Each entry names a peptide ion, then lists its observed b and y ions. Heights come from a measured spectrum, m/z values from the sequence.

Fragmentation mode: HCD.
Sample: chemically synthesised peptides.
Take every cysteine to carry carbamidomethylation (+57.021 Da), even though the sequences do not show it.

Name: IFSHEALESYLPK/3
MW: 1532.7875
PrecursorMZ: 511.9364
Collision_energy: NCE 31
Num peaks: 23
147.1128 8 y1
243.1290 3 b4^2
244.1656 100 y2
261.1598 4 b2
307.6503 3 b5^2
343.1689 4 b6^2
357.2496 14 y3
485.2507 3 b4
520.3130 6 y4
593.8088 31 y10^2
607.3450 27 y5
614.2933 6 b5
637.3248 26 y11^2
685.3304 32 b6
710.8590 43 y12^2
736.3876 25 y6
798.4145 11 b7
849.4716 11 y7
920.5088 18 y8
927.4570 3 b8
1014.4891 3 b9
1049.5514 17 y9
1177.5524 8 b10

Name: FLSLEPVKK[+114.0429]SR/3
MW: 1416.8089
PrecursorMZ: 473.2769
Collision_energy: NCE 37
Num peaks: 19
175.1190 7 y1
261.1598 8 b2
262.1510 9 y2
316.6956 7 y4^2
348.1918 2 b3
366.2298 5 y5^2
414.7561 70 y6^2
461.2758 1 b4
479.2774 5 y7^2
504.2889 22 y3
535.8195 3 y8^2
579.3355 19 y9^2
632.3839 41 y4
635.8775 4 y10^2
731.4523 18 y5
828.5050 100 y6
957.5476 17 y7
1070.6317 2 y8
1157.6637 1 y9

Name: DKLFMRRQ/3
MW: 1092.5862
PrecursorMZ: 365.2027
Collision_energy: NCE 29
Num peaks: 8
147.0764 1 y1
244.1292 3 b2
295.6632 2 y4^2
357.2133 2 b3
369.1974 26 y5^2
425.7394 100 y6^2
474.2658 1 b7^2
489.7869 7 y7^2

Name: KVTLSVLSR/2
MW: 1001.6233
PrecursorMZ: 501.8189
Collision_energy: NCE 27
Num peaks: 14
175.1190 3 y1
228.1707 20 b2
262.1510 3 y2
329.2183 5 b3
375.2350 5 y3
442.3024 5 b4
474.3035 7 y4
529.3344 1 b5
561.3355 27 y5
628.4028 1 b6
674.4196 17 y6
741.4869 1 b7
775.4672 100 y7
874.5356 36 y8

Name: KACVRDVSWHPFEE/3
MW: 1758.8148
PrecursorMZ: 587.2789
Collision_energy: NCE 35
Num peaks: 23
148.0604 35 y1
200.1394 4 b2
308.1734 1 b5^2
360.1700 2 b3
365.6869 9 b6^2
415.2211 2 b7^2
424.1714 20 y3
458.7371 5 b8^2
459.2384 4 b4
521.2242 100 y4
551.7767 8 b9^2
615.3395 2 b5
620.3062 97 b10^2
658.2831 4 y5
668.8326 7 b11^2
730.3665 5 b6
742.3668 6 b12^2
780.8486 12 y12^2
806.8881 2 b13^2
829.4349 3 b7
916.4669 6 b8
1102.5463 27 b9
1239.6051 3 b10

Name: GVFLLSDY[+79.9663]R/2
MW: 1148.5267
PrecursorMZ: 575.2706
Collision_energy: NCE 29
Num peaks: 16
157.0972 7 b2
175.1190 2 y1
304.1656 54 b3
367.1495 3 y5^2
417.2496 17 b4
418.1486 25 y2
423.6915 1 y6^2
497.2257 4 y7^2
530.3337 3 b5
533.1755 13 y3
617.3657 1 b6
620.2076 93 y4
733.2916 100 y5
846.3757 38 y6
975.4223 1 b8
993.4442 18 y7

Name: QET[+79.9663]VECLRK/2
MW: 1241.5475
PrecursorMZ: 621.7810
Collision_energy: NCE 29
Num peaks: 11
147.1128 8 y1
258.1085 14 b2
303.2139 10 y2
353.1892 4 y5^2
402.7234 13 y6^2
416.2980 9 y3
439.1225 5 b3
548.7283 15 b8^2
576.3286 41 y4
705.3712 100 y5
804.4396 27 y6

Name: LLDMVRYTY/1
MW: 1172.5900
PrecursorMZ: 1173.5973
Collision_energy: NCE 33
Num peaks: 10
342.2024 27 b3
473.2428 11 b4
572.3112 7 b5
602.2933 6 y4
701.3617 5 y5
728.4124 24 b6
832.4022 100 y6
891.4757 6 b7
947.4291 4 y7
992.5234 6 b8